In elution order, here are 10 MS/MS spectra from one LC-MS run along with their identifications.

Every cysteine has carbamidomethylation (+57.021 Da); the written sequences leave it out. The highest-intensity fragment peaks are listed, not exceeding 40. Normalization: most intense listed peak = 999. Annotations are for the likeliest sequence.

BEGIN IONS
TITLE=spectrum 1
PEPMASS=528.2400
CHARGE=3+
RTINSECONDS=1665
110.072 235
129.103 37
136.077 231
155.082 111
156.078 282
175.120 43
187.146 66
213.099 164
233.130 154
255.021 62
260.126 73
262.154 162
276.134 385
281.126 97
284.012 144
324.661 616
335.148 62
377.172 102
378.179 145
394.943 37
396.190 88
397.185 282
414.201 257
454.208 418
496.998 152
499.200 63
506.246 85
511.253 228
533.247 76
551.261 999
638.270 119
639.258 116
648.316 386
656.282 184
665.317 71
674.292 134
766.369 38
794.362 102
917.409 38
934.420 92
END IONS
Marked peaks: 156.078 y1+ +H | 213.099 y2+ +G | 397.185 y4+ +PS | 454.208 y5+ +G | 551.261 y6+ +P | 276.134 y6++ | 648.316 y7+ +P | 324.661 y7++ | 674.292 b6+ | 533.247 y6-H2O+ | 335.148 b3-H2O+ | 499.200 b4-NH3+ | 656.282 b6-H2O+ | 377.172 b7-H2O++ | 155.082 int. PG | 396.190 int. PGPSG | 110.072 imm H | 136.077 imm Y
ID: QSHYGTPYPPGPSGH isolated at M+1
Confidence: 0.90

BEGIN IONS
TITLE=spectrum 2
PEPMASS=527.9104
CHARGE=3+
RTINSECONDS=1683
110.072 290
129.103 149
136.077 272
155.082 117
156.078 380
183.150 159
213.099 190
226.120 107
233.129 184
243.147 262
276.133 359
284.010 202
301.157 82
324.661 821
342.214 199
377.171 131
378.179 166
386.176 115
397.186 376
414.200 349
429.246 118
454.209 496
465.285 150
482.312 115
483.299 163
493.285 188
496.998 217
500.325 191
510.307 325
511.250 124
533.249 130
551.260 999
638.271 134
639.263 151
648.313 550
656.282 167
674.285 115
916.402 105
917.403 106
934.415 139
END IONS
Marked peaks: 156.078 y1+ +H | 213.099 y2+ +G | 397.186 y4+ +PS | 454.209 y5+ +G | 551.260 y6+ +P | 276.133 y6++ | 648.313 y7+ +P | 324.661 y7++ | 386.176 b7++ | 934.415 b8+ +Y | 533.249 y6-H2O+ | 656.282 b6-H2O+ | 377.171 b7-H2O++ | 916.402 b8-H2O+ | 155.082 int. PG | 110.072 imm H | 136.077 imm Y | 917.403 b8-H2O+ isotope
ID: QSHYGTPYPPGPSGH
Confidence: 0.99
Precursor error: +5.4 ppm

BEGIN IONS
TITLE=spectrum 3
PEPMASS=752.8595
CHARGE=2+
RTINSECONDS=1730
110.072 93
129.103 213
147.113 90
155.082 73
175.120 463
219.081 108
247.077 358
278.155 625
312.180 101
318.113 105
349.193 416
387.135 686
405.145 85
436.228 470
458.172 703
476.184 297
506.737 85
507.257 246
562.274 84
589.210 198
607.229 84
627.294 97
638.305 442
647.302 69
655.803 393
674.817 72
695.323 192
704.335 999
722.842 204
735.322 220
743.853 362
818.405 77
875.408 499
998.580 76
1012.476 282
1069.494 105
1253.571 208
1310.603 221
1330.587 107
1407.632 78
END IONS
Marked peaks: 175.120 y1+ +R | 312.180 y2+ +H | 562.274 y4+ +SY | 818.405 y6+ +QQ | 875.408 y7+ +G | 1012.476 y8+ +H | 506.737 y8++ | 1069.494 y9+ +G | 1253.571 y11+ +PS | 627.294 y11++ | 1310.603 y12+ +G | 655.803 y12++ | 1407.632 y13+ +P | 704.335 y13++ | 349.193 b4+ | 1330.587 b13+ | 647.302 y12-NH3++ | 695.323 y13-H2O++ | 743.853 precursor-H2O++ | 155.082 int. PG | 110.072 imm H
ID: PPGPSGHGQQSYHR
Confidence: 0.99
Precursor error: +5.1 ppm

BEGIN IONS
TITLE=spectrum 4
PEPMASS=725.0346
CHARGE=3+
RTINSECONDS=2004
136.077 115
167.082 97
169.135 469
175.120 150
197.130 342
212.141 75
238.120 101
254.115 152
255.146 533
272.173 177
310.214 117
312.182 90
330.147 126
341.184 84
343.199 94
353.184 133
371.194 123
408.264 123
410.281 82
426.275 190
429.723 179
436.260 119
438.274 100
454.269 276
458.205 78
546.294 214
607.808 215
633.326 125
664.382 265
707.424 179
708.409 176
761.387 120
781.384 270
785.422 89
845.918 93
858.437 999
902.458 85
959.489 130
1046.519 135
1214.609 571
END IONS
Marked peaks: 175.120 y1+ +R | 312.182 y2+ +H | 546.294 y4+ +PH | 633.326 y5+ +S | 761.387 y7+ +GA | 858.437 y8+ +P | 429.723 y8++ | 1046.519 y10+ +ST | 607.808 y12++ +PA | 781.384 y15++ +PSY | 371.194 b4+ | 959.489 b10+ | 1214.609 b13+ +PAS | 254.115 b3-H2O+ | 353.184 b4-H2O+ | 343.199 a4+ | 169.135 int. PV-CO | 197.130 int. PV | 310.214 int. PVL | 438.274 int. PVLGA | 136.077 imm Y
ID: SSPVLGAPSYPASTPGASPHHR
Confidence: 0.99
Precursor error: +4.9 ppm

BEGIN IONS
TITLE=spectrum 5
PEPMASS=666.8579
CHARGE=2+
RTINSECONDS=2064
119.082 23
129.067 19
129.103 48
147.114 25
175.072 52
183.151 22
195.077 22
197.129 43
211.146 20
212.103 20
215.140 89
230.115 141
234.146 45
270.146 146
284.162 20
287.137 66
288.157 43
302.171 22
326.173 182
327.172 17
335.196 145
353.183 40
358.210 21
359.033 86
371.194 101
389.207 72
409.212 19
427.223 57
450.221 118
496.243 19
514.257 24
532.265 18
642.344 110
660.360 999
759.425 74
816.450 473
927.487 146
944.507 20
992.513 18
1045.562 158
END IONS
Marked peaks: 147.114 y1+ +K | 234.146 y2+ +S | 335.196 y3+ +T | 450.221 y4+ +D | 660.360 y6+ +PL | 759.425 y7+ +V | 816.450 y8+ +G | 944.507 y9+ +Q | 1045.562 y10+ +T | 175.072 b2+ +SS | 288.157 b3+ +I | 389.207 b4+ +T | 129.103 y1-H2O+ | 642.344 y6-H2O+ | 927.487 y9-NH3+ | 270.146 b3-H2O+ | 371.194 b4-H2O+ | 183.151 int. PL-CO | 197.129 int. VP | 211.146 int. PL | 212.103 int. TQ-H2O | 215.140 int. IT | 230.115 int. TQ | 284.162 int. SIT-H2O | 287.137 int. TQG | 302.171 int. SIT | 326.173 int. PLD | 427.223 int. PLDT | 514.257 int. PLDTS
ID: SSITQGVPLDTSK
Confidence: 0.99
Precursor error: +6.0 ppm

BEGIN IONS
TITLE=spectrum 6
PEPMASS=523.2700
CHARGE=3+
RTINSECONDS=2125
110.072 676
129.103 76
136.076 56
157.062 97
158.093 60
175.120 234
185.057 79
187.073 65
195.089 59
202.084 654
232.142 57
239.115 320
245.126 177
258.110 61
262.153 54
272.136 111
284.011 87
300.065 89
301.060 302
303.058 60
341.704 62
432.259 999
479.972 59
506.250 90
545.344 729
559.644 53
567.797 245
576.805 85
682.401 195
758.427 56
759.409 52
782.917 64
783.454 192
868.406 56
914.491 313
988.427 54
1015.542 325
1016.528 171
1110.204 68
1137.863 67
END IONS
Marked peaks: 175.120 y1+ +R | 262.153 y2+ +S | 432.259 y4+ +GI | 545.344 y5+ +L | 682.401 y6+ +H | 341.704 y6++ | 783.454 y7+ +T | 914.491 y8+ +M | 1015.542 y9+ +T | 576.805 y10++ +H | 202.084 b2+ +SN | 158.093 y1-NH3+ | 245.126 y2-NH3+ | 567.797 y10-H2O++ | 185.057 b2-NH3+ | 868.406 b8-H2O+ | 239.115 int. TH | 110.072 imm H
ID: SNLTHTMTHLGISR
Confidence: 0.90
Precursor error: -3.5 ppm

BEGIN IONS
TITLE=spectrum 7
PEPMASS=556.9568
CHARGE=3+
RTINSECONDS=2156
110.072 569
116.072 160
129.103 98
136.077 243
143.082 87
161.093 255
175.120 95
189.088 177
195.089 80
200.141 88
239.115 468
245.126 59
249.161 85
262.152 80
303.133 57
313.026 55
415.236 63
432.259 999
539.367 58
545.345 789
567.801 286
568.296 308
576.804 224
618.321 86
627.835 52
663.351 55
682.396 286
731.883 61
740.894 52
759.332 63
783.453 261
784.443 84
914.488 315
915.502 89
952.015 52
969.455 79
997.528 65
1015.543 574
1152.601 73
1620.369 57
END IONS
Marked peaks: 175.120 y1+ +R | 262.152 y2+ +S | 432.259 y4+ +GI | 545.345 y5+ +L | 783.453 y7+ +TH | 914.488 y8+ +M | 1015.543 y9+ +T | 1152.601 y10+ +H | 576.804 y10++ | 740.894 y13++ +NLT | 189.088 b2+ +TS | 303.133 b3+ +N | 245.126 y2-NH3+ | 415.236 y4-NH3+ | 997.528 y9-H2O+ | 567.801 y10-H2O++ | 568.296 y10-NH3++ | 618.321 y11-H2O++ | 731.883 y13-H2O++ | 969.455 b9-H2O+ | 161.093 a2+ | 239.115 int. TH | 110.072 imm H
ID: TSNLTHTMTHLGISR
Confidence: 0.99
Precursor error: +4.3 ppm

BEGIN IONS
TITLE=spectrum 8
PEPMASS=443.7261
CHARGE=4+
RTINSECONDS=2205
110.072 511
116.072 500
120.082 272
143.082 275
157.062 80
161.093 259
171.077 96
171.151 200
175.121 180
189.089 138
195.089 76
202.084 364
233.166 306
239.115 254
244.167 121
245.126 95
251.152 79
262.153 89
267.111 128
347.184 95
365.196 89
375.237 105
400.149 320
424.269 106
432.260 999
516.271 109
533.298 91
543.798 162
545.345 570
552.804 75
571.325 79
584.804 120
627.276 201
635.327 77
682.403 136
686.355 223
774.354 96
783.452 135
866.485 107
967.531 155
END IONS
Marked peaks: 175.121 y1+ +R | 262.153 y2+ +S | 375.237 y3+ +I | 432.260 y4+ +G | 545.345 y5+ +L | 682.403 y6+ +H | 783.452 y7+ +T | 516.271 y9++ +TM[Oxidation] | 584.804 y10++ +H | 635.327 y11++ +T | 189.089 b2+ +ST | 245.126 y2-NH3+ | 552.804 y10-CH4SO++ | 171.077 b2-H2O+ | 161.093 a2+ | 202.084 int. SN | 239.115 int. TH | 251.152 int. HL | 110.072 imm H
ID: STSNLTHTM[Oxidation]THLGISR
Confidence: 0.99
Precursor error: +4.0 ppm

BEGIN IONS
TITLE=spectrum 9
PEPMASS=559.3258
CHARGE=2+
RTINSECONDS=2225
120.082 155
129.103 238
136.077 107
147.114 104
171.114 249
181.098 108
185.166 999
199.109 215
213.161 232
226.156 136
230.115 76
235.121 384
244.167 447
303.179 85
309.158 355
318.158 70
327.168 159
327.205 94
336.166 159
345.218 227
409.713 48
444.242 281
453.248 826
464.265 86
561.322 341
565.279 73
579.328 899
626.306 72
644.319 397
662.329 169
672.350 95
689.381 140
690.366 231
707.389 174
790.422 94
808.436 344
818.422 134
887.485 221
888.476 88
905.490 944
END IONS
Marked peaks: 147.114 y1+ +K | 244.167 y2+ +P | 345.218 y3+ +T | 579.328 y5+ +PH | 707.389 y6+ +Q | 808.436 y7+ +T | 905.490 y8+ +P | 453.248 y8++ | 213.161 b2+ +VL | 129.103 y1-H2O+ | 226.156 y2-H2O+ | 327.205 y3-H2O+ | 464.265 y4-H2O+ | 561.322 y5-H2O+ | 689.381 y6-H2O+ | 690.366 y6-NH3+ | 790.422 y7-H2O+ | 887.485 y8-H2O+ | 444.242 y8-H2O++ | 185.166 a2+ | 171.114 int. PT-CO | 181.098 int. PT-H2O | 199.109 int. PT | 230.115 int. TQ | 235.121 int. PH | 309.158 int. PTQ-H2O | 318.158 int. PHT-H2O | 327.168 int. PTQ | 336.166 int. PHT | 662.329 int. PTQPHT
ID: VLPTQPHTPK
Confidence: 0.99
Precursor error: +7.1 ppm

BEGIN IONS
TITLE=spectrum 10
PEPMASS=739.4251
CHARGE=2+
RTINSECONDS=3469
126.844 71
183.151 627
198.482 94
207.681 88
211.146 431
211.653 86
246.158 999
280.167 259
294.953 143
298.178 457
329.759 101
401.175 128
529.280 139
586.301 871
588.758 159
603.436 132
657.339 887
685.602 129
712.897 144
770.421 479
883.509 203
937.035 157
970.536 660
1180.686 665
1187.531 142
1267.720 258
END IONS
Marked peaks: 246.158 y2+ +AR | 529.280 y5+ +PAD | 586.301 y6+ +G | 657.339 y7+ +A | 770.421 y8+ +L | 883.509 y9+ +L | 970.536 y10+ +S | 1180.686 y12+ +PL | 1267.720 y13+ +S | 211.146 b2+ +PL | 298.178 b3+ +S | 280.167 b3-H2O+ | 183.151 a2+
ID: PLSPLSLLAGPADAR
Confidence: 0.99
Precursor error: +3.8 ppm

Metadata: In terms of species, the sample is from Homo sapiens. Fragmented by HCD.